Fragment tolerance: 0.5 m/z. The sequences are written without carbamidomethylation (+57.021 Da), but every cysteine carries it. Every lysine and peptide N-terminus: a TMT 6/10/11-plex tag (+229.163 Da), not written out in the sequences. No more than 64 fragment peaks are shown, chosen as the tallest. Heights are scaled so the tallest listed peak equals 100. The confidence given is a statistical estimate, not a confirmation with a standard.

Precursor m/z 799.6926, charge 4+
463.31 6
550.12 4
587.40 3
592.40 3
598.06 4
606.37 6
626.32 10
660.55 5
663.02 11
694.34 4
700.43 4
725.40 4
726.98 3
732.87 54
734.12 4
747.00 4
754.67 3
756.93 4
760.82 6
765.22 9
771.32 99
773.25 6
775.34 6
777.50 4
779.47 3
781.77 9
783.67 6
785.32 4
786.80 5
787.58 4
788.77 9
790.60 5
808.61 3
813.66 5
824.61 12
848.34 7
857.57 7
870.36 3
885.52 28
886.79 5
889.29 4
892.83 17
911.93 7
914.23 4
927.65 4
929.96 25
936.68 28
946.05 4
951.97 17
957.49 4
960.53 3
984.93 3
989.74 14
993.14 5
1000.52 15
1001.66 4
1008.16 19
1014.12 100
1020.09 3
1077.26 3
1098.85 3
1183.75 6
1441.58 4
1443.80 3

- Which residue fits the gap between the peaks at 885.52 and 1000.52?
  They sit 115.00 apart, and that matches aspartate (D) (residue mass 115.03).

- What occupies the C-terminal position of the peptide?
  Lysine (K)

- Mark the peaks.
  463.31 = y2; 626.32 = y3; 725.40 = y4; 885.52 = y5; 1000.52 = y6; 936.68 = y12²⁺; 993.14 = y13²⁺; 951.97 = y21³⁺; 587.40 = b3; 663.02 = b10²⁺; 732.87 = b16³⁺; 771.32 = b17³⁺; 824.61 = b18³⁺; 1001.66 = y6 iso1

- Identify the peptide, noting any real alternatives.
  #1 ILMSRPGNLLPSNKTDDCVYSK | very strong

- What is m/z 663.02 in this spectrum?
  m/z 663.02 is assigned as b10²⁺, that is, the first 10 residues (ILMSRPGNLL), charge 2+.

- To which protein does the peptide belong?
  Protein AF-9 homolog (YAF9, P53930), residues 165 to 186.

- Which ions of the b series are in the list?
  b3, b10, b16, b17 and b18.

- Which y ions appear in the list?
  y2, y3, y4, y5, y6, y12, y13 and y21.